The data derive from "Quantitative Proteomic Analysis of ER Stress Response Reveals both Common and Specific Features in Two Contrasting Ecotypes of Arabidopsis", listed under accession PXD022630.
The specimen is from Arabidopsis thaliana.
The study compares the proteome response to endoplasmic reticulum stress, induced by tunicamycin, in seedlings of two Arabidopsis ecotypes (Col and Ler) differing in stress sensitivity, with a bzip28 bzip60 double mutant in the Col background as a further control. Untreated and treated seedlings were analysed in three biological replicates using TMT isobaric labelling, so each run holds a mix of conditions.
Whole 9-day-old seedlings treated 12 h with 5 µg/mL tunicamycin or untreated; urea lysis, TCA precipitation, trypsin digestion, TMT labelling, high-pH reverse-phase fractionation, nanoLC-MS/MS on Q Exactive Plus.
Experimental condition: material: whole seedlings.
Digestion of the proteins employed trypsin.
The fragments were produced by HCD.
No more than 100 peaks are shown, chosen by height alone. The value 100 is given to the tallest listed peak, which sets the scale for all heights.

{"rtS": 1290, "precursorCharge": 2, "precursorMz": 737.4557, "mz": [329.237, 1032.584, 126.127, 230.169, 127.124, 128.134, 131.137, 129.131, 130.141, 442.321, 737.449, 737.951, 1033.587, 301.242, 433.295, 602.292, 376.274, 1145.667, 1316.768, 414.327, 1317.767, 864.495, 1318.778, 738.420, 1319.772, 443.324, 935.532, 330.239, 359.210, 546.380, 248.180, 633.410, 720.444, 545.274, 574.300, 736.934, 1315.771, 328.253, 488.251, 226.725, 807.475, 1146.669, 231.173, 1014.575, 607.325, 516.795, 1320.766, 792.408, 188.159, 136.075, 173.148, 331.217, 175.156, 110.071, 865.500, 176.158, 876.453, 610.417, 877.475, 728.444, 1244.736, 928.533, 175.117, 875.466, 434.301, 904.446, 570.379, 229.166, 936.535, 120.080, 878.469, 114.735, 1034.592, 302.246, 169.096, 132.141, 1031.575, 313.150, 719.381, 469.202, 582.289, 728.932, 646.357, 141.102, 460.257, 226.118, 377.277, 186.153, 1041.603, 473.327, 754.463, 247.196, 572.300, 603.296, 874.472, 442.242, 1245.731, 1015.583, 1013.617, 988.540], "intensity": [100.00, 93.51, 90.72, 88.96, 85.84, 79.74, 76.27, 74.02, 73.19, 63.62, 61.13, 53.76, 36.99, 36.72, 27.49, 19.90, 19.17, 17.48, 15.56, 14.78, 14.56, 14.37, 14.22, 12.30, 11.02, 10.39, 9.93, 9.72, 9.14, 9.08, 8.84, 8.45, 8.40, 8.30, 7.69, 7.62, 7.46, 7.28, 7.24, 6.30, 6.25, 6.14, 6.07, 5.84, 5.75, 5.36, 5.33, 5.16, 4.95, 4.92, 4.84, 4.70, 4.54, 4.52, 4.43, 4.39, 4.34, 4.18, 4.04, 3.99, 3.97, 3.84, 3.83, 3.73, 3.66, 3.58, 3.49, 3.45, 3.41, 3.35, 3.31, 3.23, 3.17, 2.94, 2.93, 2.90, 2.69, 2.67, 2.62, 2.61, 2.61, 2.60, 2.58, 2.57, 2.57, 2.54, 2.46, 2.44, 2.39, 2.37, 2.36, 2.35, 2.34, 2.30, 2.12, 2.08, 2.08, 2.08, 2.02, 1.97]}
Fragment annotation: 376.274 [y1 +K[+229.1629]], 433.295 [y2 +G], 546.380 [y3 +I], 633.410 [y4 +S], 720.444 [y5 +S], 807.475 [y6 +S], 864.495 [y7 +G], 935.532 [y8 +A], 1032.584 [y9 +P], 516.795 [y9²⁺], 1145.667 [y10 +I], 329.237 [b1 +[+229.1629]-V], 442.321 [b2 +I], 754.463 [b6], 928.533 [b8 +SS], 1041.603 [b9 +I], 1014.575 [y9-H2O], 301.242 [a1], 414.327 [a2], 1013.617 [a9], 728.444 [precursor-H2O²⁺], 728.932 [precursor-NH3²⁺], 737.449 [precursor²⁺], 141.102 [int(PA-CO)], 169.096 [int(PA)], 226.118 [int(PAG)], 313.150 [int(PAGS)], 230.169 [cleaved tag], 126.127 [tag reporter], 127.124 [tag reporter], 128.134 [tag reporter], 129.131 [tag reporter], 130.141 [tag reporter], 131.137 [tag reporter], 132.141 [tag reporter iso1], 231.173 [cleaved tag iso1], 302.246 [a1 iso1], 330.239 [b1 iso1], 377.277 [y1 iso1], 434.301 [y2 iso1], 443.324 [b2 iso1], 737.951 [precursor²⁺ iso1], 865.500 [y7 iso1], 936.535 [y8 iso1], 1015.583 [y9-H2O iso1], 1033.587 [y9 iso1], 1034.592 [y9 iso2], 1146.669 [y10 iso1]
Best candidate: [+229.1629]-VIPAGSSSIGK[+229.1629]
Certainty: probable
Calculated monoisotopic mass: 1472.8968 Da; Share of listed intensity explained: 81%; Backbone bonds with an ion: 10 of 10; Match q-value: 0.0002; Source protein: Small ribosomal subunit protein uS17y (RPS11B, O65569); Order not fixed by the main ion series: none